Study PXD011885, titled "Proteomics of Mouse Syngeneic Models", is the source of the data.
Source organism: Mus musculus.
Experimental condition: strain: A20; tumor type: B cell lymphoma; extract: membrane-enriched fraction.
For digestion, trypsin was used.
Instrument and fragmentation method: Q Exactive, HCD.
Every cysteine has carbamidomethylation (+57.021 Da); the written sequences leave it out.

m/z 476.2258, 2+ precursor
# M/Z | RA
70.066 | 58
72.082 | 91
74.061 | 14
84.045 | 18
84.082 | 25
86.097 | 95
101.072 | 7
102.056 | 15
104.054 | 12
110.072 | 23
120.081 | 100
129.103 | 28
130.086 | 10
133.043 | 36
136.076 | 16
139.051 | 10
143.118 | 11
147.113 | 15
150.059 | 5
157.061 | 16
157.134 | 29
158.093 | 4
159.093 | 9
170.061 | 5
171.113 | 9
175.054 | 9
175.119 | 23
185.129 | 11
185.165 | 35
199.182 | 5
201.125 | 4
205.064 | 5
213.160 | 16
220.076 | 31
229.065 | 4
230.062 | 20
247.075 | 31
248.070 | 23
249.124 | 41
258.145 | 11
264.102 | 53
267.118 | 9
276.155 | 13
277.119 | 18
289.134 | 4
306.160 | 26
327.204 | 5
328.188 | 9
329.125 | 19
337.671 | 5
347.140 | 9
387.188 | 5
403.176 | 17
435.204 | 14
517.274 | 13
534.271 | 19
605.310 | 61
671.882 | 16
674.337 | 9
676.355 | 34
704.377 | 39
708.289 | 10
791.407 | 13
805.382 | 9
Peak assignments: V immonium at 72.082; E-H2O immonium at 84.045; E immonium at 102.056; M immonium at 104.054; a1 at 133.043; y1-NH3 at 158.093; y1 at 175.119; a2 at 220.076; b2-H2O at 230.062; b2 at 248.070; internal-SVA at 258.145; y2-NH3 at 289.134; y2 at 306.160; b3-H2O at 329.125; b3 at 347.140; y3 at 435.204; y4 at 534.271; y5 at 605.310; y6 at 704.377; y7 at 791.407
Sequence: CSVAVEMR
Confidence: confident
Mods: only the fixed ones
Chemical formula: C37H66N12O13S2
Calculated mass: 950.4314 Da
Explained intensity: 36%
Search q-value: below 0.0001
Protein match: Kinesin-like protein KIF23 (Kif23, E9Q5G3)
Organism: Mus musculus